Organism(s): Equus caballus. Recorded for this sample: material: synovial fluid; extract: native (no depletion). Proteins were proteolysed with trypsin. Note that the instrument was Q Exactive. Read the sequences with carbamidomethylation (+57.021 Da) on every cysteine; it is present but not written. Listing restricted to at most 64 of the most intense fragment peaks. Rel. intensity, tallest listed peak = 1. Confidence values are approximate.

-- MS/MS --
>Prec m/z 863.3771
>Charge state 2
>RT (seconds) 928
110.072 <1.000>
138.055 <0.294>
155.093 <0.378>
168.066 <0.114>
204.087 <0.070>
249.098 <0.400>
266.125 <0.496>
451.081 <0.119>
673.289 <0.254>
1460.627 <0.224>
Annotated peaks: H immonium (110.072) | b2-NH3 (249.098) | b2 (266.125) | y6 (673.289) | y13 (1460.627)
Assignment: HQTVEQNTDGRNPDD (about even, 60%); something unlisted (about even, 40%)
Neutral mass: 1724.740 Da